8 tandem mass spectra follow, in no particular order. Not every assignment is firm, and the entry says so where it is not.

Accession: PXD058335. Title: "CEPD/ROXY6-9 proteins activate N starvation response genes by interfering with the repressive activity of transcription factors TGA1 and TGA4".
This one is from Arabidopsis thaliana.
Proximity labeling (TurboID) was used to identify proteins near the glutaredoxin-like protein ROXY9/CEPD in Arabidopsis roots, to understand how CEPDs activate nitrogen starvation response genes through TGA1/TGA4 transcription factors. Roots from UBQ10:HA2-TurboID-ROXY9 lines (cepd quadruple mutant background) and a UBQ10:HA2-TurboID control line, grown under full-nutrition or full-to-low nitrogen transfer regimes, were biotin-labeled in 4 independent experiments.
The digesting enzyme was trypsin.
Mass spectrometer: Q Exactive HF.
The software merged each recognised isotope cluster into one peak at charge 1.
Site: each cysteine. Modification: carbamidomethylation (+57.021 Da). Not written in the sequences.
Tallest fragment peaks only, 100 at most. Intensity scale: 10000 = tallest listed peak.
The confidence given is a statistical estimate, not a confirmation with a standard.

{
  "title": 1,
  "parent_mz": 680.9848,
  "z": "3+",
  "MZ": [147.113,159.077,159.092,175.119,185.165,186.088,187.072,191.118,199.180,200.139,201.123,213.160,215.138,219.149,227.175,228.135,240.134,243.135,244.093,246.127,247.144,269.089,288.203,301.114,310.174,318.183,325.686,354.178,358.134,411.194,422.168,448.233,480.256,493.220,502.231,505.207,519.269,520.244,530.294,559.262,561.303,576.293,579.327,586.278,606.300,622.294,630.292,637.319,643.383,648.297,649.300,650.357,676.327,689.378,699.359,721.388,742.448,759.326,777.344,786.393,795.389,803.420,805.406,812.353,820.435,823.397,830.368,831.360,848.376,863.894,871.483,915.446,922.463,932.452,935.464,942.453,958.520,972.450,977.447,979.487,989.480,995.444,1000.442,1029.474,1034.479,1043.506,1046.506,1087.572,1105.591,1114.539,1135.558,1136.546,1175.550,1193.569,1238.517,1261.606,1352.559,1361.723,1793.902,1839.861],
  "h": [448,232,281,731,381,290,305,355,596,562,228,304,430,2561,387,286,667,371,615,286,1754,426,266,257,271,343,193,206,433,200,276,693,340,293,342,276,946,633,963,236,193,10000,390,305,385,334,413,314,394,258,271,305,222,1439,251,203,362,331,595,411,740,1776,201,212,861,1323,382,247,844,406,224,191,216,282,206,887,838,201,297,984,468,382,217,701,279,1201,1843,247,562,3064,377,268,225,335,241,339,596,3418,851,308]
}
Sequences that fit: {"EDKFQEAFGGENIGACLR": "99%"}
Matched peaks: y5+ = 576.29, y10+ = 1046.51, y7+ = 803.42, y6+ = 689.38, y4+ = 519.27, b7+ = 848.38, y1+ = 175.12, y10-NH3+ = 1029.47, y3+ = 448.23, b4+ = 520.24, EN internal = 244.09, b12+ = 1352.56, b6+ = 777.34, NI-CO internal = 200.14, y9+ = 989.48, GGEN internal = 358.13, b5-H2O+ = 630.29, y7-NH3+ = 786.39, b7-H2O+ = 830.37, b8+ = 995.44, b4-H2O+ = 502.23, y11+ = 1193.57, b6-H2O+ = 759.33, GE internal = 187.07, b8-H2O+ = 977.45, NI internal = 228.14, y8+ = 932.45, y2+ = 288.20, b5+ = 648.30, GEN internal = 301.11, b7-NH3+ = 831.36, b11+ = 1238.52, y5-NH3+ = 559.26, GE-CO internal = 159.08, y11-H2O+ = 1175.55, y9-NH3+ = 972.45, y8-NH3+ = 915.45

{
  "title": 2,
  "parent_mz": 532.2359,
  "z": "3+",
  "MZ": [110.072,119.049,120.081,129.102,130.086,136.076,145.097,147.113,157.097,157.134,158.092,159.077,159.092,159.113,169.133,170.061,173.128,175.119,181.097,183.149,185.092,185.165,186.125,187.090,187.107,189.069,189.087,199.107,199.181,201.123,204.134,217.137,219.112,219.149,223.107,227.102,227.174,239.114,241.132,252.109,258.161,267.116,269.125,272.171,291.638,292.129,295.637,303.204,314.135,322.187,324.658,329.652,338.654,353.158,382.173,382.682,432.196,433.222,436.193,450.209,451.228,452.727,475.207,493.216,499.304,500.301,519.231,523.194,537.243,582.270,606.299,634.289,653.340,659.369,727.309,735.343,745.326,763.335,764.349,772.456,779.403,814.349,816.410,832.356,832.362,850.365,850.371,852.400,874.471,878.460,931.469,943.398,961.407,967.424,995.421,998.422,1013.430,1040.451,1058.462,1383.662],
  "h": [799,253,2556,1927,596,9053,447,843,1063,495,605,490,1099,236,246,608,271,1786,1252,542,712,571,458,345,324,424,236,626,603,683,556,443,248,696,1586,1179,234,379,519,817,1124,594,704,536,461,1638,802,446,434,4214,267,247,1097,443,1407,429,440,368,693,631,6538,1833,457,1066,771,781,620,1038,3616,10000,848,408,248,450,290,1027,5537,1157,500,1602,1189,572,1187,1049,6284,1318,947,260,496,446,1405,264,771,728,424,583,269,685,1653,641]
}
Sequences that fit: {"SPNHTPESYMEFR": "99%"}
Matched peaks: y4+ = 582.27, Y immonium = 136.08, y3+ = 451.23, y6+ = 832.36, y5+ = 745.33, y2+ = 322.19, b5+ = 537.24, F immonium = 120.08, y1+ = 175.12, y8+ = 1058.46, b7++ = 382.17, TP-H2O internal = 181.10, PE internal = 227.10, b7+ = 763.34, a2+ = 157.10, b8-H2O+ = 832.36, a7+ = 735.34, b8+ = 850.37, a6+ = 606.30, NH internal = 252.11, H immonium = 110.07, y7+ = 961.41, b2+ = 185.09, b5++ = 269.13, b4+ = 436.19, y8-H2O+ = 1040.45, PNHT internal = 450.21, TP internal = 199.11, b5-H2O+ = 519.23, y1-NH3+ = 158.09, y6-H2O+ = 814.35, y4++ = 291.64, NHT internal = 353.16, PES internal = 314.14, b9-H2O+ = 995.42, b6+ = 634.29, HT internal = 239.11, y3-H2O+ = 433.22, b9+ = 1013.43, y7-H2O+ = 943.40

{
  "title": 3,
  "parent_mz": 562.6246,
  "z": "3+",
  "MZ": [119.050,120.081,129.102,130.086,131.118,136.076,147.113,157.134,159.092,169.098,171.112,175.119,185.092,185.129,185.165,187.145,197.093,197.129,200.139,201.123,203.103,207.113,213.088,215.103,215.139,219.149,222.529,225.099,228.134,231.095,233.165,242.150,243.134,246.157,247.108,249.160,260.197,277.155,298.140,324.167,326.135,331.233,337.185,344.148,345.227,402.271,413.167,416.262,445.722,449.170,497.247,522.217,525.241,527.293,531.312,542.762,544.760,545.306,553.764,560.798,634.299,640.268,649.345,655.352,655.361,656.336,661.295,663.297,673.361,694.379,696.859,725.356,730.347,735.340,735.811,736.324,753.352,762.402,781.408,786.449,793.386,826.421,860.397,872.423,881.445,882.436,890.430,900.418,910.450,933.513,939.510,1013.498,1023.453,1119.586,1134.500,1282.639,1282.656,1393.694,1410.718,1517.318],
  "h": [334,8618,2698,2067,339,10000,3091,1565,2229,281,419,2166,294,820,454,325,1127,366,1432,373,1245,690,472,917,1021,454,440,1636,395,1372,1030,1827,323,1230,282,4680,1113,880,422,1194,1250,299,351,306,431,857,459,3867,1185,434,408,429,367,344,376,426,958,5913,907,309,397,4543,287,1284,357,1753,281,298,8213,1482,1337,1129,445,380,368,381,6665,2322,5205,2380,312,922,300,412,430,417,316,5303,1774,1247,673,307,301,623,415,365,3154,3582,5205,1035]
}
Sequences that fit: {"SHVNSDIFLQEAVAR": "99%"}
Matched peaks: F immonium = 120.08, y6+ = 673.36, b7+ = 753.35, y5+ = 545.31, b8+ = 900.42, b6+ = 640.27, y4+ = 416.26, y7+ = 786.45, y1+ = 175.12, AVA internal = 242.15, y6-NH3+ = 656.34, b2+ = 225.10, y6-H2O+ = 655.35, y8+ = 933.51, y2+ = 246.16, b3+ = 324.17, a7+ = 725.36, y3+ = 345.23, a8+ = 872.42, a5+ = 497.25, b7-NH3+ = 736.32, b7-H2O+ = 735.34, b5+ = 525.24, y6++ = 337.19, y5-H2O+ = 527.29, b9+ = 1013.50

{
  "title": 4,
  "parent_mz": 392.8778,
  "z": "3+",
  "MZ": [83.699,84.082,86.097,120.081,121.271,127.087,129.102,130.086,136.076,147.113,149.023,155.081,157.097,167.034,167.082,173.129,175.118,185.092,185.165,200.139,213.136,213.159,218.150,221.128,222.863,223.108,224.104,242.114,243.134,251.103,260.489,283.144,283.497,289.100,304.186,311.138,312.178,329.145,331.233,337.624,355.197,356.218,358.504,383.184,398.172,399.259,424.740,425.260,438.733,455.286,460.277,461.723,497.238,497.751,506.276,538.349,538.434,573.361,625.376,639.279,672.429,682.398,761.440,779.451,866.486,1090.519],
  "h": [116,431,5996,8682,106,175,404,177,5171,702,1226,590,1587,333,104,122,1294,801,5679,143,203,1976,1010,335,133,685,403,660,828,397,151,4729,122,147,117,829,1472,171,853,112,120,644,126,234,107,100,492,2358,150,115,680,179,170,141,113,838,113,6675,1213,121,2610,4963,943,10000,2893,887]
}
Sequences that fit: {"FYSPGSLLHR": "99%"}
Matched peaks: y7+ = 779.45, F immonium = 120.08, L/I immonium = 86.10, Y immonium = 136.08, y6+ = 682.40, a2+ = 283.14, y8+ = 866.49, y3+ = 425.26, SP-CO internal = 157.10, y2+ = 312.18, y1+ = 175.12, y5+ = 625.38, y7-H2O+ = 761.44, y4+ = 538.35, b2+ = 311.14, SP internal = 185.09, YS-CO internal = 223.11, SPG internal = 242.11, PG internal = 155.08, y8-H2O++ = 424.74, SPG-H2O internal = 224.10, YS internal = 251.10, y3++ = 213.14, PG-CO internal = 127.09, SPGS internal = 329.15, y7+++ = 260.49, b6+ = 639.28, PGSL internal = 355.20, y5-H2O++ = 304.19, y9-H2O++ = 506.28, b3+ = 398.17, SP-H2O internal = 167.08

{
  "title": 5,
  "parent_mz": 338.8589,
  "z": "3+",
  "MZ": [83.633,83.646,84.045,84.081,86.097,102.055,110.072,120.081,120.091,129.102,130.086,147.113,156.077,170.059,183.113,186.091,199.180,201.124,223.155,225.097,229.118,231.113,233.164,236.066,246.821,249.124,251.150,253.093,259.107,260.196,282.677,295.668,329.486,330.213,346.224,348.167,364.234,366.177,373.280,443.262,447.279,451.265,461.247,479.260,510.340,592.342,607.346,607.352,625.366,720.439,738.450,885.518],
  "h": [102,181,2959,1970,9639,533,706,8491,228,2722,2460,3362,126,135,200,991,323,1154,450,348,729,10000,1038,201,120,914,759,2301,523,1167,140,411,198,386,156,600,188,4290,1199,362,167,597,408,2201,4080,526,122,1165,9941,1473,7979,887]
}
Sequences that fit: {"EFLDHIIK": "99%"}
Matched peaks: y5+ = 625.37, L/I immonium = 86.10, F immonium = 120.08, y6+ = 738.45, LDH internal = 366.18, y4+ = 510.34, y1+ = 147.11, E-H2O immonium = 84.05, y1-H2O+ = 129.10, y1-NH3+ = 130.09, DH internal = 253.09, LDHI internal = 479.26, K-NH3 immonium = 84.08, y6-H2O+ = 720.44, y3+ = 373.28, y2+ = 260.20, y5-H2O+ = 607.35, LD-CO internal = 201.12, a2+ = 249.12, y7+ = 885.52, HI internal = 251.15, LD internal = 229.12, H immonium = 110.07, a1+ = 102.06, b2-H2O+ = 259.11, HI-CO internal = 223.16, y7++ = 443.26, DH-CO internal = 225.10, HII internal = 364.23, y6+++ = 246.82

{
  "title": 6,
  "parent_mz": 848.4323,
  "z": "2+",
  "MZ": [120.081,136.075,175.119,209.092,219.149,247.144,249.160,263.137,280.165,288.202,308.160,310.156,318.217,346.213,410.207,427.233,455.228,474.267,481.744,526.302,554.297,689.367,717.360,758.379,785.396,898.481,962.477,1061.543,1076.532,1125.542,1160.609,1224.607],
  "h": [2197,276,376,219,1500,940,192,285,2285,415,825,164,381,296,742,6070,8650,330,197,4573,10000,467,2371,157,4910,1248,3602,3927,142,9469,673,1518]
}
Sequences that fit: {"QPVFVYIPMM[Oxidation]GELR": "55%", "QPVFVYIPM[Oxidation]MGELR": "35%"}
Matched peaks (best match): b5-NH3+ = 554.30, y9+ = 1125.54, b4-NH3+ = 455.23, y7-CH4SO+ = 785.40, y9-CH4SO+ = 1061.54, y8+ = 962.48, b6-NH3+ = 717.36, F immonium = 120.08, y10+ = 1224.61, VF-CO internal = 219.15, y8-CH4SO+ = 898.48, VF internal = 247.14, b3-NH3+ = 308.16, FVY internal = 410.21, y10-CH4SO+ = 1160.61, y2+ = 288.20, y1+ = 175.12, y4+ = 474.27, VFV internal = 346.21, VY internal = 263.14, Y immonium = 136.08, b2-NH3+ = 209.09, y8++ = 481.74

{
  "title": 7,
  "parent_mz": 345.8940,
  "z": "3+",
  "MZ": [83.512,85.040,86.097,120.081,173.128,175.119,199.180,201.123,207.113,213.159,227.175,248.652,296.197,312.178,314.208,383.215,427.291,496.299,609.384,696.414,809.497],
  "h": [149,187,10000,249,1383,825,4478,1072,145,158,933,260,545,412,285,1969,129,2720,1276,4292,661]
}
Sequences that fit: {"LIISILAHR": "99%"}
Matched peaks: L/I immonium = 86.10, a2+ = 199.18, y6+ = 696.41, y4+ = 496.30, y3+ = 383.22, IS-CO internal = 173.13, y5+ = 609.38, IS internal = 201.12, b2+ = 227.18, y1+ = 175.12, y7+ = 809.50, IIS-H2O internal = 296.20, y2+ = 312.18, IIS internal = 314.21, y4++ = 248.65, b4+ = 427.29

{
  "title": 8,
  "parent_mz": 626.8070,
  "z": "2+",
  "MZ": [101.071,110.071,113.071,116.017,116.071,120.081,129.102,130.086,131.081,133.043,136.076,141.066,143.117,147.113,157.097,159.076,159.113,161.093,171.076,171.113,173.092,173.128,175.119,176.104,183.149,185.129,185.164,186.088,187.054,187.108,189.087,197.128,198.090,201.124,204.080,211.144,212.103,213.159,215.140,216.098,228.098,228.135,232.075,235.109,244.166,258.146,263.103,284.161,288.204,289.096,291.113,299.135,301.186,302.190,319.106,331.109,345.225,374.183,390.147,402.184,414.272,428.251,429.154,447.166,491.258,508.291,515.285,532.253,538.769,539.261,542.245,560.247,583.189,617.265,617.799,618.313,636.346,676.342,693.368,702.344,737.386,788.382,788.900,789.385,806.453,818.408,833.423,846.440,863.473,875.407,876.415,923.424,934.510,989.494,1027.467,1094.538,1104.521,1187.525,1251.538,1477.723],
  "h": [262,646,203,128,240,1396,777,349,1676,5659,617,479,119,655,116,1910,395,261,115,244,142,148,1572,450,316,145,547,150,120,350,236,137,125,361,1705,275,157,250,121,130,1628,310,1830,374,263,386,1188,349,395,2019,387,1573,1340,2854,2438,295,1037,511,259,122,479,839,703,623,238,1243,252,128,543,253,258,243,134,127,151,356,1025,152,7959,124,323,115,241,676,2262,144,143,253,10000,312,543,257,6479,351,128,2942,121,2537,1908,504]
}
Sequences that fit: {"SACAGLGQYGIR": "99%"}
Matched peaks: y8+ = 863.47, y6+ = 693.37, y9+ = 934.51, C(cam) immonium = 133.04, y10+ = 1094.54, b3+ = 319.11, y7+ = 806.45, CAG internal = 289.10, b2+ = 159.08, AC internal = 232.08, AC-CO internal = 204.08, a2+ = 131.08, y1+ = 175.12, y4+ = 508.29, y3+ = 345.23, y5+ = 636.35, b5-H2O+ = 429.15, b5+ = 447.17, Y immonium = 136.08, b2-H2O+ = 141.07, y2+ = 288.20, a3+ = 291.11, GLG internal = 228.14, Q immonium = 101.07, b4+ = 390.15, b6-H2O+ = 542.25, y10-NH3++ = 539.26, y8-NH3+ = 846.44, GL internal = 171.11, b6+ = 560.25, y4-NH3+ = 491.26, y6-NH3+ = 676.34, parent-H2O++ = 617.80, GQ internal = 186.09, a6+ = 532.25, b7+ = 617.27, CAGL internal = 402.18, GL-CO internal = 143.12